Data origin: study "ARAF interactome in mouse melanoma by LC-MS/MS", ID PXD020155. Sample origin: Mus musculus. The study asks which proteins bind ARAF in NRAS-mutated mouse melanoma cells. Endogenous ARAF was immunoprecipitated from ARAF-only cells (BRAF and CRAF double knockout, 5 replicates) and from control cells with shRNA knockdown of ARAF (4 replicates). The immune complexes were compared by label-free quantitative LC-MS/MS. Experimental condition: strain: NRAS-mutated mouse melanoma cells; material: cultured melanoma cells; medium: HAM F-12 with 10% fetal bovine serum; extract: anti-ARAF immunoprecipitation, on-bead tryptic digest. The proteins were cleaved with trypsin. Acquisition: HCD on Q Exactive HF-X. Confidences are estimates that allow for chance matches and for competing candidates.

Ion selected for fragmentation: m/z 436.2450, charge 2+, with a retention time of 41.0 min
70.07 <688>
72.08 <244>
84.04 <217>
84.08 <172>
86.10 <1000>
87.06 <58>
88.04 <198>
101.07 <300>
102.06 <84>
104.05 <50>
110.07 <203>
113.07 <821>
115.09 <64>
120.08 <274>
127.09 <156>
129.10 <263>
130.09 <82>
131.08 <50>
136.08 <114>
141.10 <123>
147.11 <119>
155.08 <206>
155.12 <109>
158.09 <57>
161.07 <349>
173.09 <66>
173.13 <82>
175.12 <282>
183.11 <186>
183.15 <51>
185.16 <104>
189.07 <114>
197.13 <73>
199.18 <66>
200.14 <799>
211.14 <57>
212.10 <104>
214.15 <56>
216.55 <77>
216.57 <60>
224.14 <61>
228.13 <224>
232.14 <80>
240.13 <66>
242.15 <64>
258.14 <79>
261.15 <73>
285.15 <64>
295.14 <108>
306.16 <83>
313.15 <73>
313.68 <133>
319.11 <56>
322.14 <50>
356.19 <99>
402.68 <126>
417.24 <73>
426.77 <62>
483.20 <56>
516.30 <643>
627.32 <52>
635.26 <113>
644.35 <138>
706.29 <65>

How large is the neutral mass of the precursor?
Take the m/z, subtract 1.00728, multiply what remains by 2, and you get 870.475 Da.

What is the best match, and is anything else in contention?
NLQPLMR, fairly high

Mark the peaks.
175.12 [y1], 306.16 [y2], 516.30 [y4], 644.35 [y5], 228.13 [b2], 356.19 [b3], 158.09 [y1-NH3], 627.32 [y5-NH3], 87.06 [a1], 200.14 [a2], 70.07 [P immonium], 84.04 [Q-NH3 immonium], 86.10 [L/I immonium], 101.07 [Q immonium], 104.05 [M immonium]

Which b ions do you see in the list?
b2 and b3.